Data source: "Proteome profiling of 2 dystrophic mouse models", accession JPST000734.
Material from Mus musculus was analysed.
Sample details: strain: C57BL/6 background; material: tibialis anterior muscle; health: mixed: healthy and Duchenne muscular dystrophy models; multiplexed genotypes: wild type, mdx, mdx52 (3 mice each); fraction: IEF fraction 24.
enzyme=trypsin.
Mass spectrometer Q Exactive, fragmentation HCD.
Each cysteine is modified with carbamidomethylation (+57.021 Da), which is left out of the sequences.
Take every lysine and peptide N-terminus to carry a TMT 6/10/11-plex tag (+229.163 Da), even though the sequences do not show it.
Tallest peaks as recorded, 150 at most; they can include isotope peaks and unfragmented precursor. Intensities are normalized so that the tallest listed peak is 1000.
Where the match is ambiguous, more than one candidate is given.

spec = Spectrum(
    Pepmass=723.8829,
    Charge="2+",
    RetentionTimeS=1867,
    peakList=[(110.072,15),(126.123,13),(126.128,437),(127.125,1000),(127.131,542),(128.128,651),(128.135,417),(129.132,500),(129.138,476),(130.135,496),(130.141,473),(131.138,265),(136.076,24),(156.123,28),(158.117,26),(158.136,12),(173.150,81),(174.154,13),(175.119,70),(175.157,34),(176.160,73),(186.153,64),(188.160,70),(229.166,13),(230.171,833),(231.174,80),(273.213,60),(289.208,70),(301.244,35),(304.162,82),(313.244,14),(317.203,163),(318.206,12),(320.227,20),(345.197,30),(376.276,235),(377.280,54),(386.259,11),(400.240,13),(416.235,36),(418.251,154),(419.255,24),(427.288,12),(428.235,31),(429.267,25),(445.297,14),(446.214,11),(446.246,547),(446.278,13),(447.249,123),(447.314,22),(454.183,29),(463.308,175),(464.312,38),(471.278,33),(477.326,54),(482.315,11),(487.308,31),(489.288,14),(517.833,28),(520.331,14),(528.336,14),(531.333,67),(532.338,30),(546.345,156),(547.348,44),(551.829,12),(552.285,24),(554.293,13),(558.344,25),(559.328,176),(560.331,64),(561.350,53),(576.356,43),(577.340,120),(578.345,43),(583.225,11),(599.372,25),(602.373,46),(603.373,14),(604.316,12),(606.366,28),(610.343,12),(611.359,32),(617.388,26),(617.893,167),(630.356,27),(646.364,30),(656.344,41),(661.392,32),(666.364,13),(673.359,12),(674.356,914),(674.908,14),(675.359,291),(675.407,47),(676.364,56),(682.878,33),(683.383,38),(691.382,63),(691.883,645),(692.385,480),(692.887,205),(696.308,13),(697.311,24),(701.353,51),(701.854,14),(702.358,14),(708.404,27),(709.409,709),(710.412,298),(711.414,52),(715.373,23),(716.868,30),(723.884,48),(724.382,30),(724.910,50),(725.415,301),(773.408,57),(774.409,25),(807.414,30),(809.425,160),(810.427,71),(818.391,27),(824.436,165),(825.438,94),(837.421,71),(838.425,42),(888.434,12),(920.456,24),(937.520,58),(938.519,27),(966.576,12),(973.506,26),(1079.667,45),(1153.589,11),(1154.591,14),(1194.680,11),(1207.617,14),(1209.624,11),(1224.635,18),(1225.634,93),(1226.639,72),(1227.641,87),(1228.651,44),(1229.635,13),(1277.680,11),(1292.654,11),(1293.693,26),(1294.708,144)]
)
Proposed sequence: SELDYM[Oxidation]SK (confidence 99%)
Modified residues: oxidation on M6
Calculated monoisotopic mass: 1445.7478 Da
Precursor mass error: +2.4 ppm
Intensity explained: 80%
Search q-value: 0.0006
Species: Mus musculus
Precursor neutral mass: 1445.751 Da
Stretches of unproven order: none
Fragment matches:
126.123 reporter ion
126.128 reporter ion
127.125 reporter ion
127.131 reporter ion
128.128 reporter ion
128.135 reporter ion
129.132 reporter ion
129.138 reporter ion
130.135 reporter ion
130.141 reporter ion
131.138 reporter ion
136.076 imm Y
230.171 intact tag
231.174 intact tag+i
289.208 a1
317.203 b1
318.206 b1+i
376.276 y1
377.280 y1+i
418.251 a2
419.255 a2+i
428.235 b2-H2O
445.297 y2-H2O
446.246 b2
446.278 y2-NH3
447.249 b2+i
463.308 y2
464.312 y2+i
531.333 a3
532.338 a3+i
546.345 y3-CH4SO
547.348 y3-CH4SO+i
559.328 b3
560.331 b3+i
610.343 y3
646.364 a4
656.344 b4-H2O
674.356 b4
675.359 b4+i
676.364 b4+2i
691.883 prec-CH4SO(2+)
692.385 prec-CH4SO(2+)+i
692.887 prec-CH4SO(2+)+2i
709.409 y4-CH4SO
710.412 y4-CH4SO+i
711.414 y4-CH4SO+2i
715.373 prec-NH3(2+)
723.884 prec(2+)
724.382 prec(2+)+i
773.408 y4
774.409 y4+i
809.425 a5
810.427 a5+i
824.436 y5-CH4SO
825.438 y5-CH4SO+i
837.421 b5
838.425 b5+i
888.434 y5
920.456 b6-CH4SO
937.520 y6-CH4SO
938.519 y6-CH4SO+i